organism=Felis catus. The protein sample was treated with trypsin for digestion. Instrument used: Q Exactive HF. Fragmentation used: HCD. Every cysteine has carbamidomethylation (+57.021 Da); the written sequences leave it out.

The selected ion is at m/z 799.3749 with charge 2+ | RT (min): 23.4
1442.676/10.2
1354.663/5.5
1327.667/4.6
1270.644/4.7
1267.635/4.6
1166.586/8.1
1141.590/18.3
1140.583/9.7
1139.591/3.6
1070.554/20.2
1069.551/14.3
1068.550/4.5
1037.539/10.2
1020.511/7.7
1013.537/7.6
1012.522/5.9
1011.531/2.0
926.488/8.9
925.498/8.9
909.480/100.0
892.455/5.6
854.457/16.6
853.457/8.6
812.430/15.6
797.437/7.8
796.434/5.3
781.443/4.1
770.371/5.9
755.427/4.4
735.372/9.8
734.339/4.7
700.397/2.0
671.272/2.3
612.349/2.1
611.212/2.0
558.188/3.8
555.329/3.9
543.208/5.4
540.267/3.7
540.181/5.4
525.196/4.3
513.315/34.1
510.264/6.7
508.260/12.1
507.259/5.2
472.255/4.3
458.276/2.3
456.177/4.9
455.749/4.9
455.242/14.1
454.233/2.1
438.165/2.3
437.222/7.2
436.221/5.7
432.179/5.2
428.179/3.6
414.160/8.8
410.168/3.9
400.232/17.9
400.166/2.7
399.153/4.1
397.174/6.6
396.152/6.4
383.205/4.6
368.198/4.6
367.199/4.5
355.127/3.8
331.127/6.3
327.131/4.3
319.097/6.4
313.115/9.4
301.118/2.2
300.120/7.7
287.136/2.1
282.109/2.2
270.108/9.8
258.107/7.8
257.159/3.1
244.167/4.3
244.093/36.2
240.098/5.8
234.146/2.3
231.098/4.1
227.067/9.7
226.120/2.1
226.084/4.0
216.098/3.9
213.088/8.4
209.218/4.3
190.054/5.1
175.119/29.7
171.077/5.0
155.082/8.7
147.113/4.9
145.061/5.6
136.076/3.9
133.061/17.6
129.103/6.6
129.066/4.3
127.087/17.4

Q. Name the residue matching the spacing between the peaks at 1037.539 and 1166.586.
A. The gap equals 129.047 and corresponds to glutamate (E), which has a residue mass of 129.043.

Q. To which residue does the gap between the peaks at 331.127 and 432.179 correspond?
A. A difference of 101.052 is observed; it matches threonine (T), residue mass 101.048.

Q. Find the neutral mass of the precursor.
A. M = (m/z − 1.00728) × 2 = 1596.735 Da.

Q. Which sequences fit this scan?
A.
1) DQSTEQPPSDLPQR, probability 0.99

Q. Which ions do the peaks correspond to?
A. y8 (909.48), b2 (244.09), y4 (513.32), y1 (175.12), y3 (400.23), y7 (812.43), y8(2+) (455.24), y9 (1037.54), b2-NH3 (227.07), b3-H2O (313.12), b4-H2O (414.16), internal-TE-H2O (213.09), y10 (1166.59), internal-EQ (258.11), y9-NH3 (1020.51), internal-PSD (300.12), y9-H2O(2+) (510.26), internal-PPSD (397.17), b3 (331.13), internal-EQ-H2O (240.10), y8-NH3 (892.46), y12 (1354.66), b5-H2O (543.21), b4 (432.18), y11 (1267.64), y3-NH3 (383.21), internal-TE (231.10), b2-H2O (226.08), a2 (216.10), b6-H2O (671.27), internal-PSD-H2O (282.11), internal-DLPQ (454.23), internal-QP (226.12)

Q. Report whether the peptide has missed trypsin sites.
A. It has none.

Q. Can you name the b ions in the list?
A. b2, b3 and b4.

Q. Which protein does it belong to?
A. ubiquitinyl hydrolase 1 (VCPIP1, A0ABI7WDL8), residues 1127 to 1140.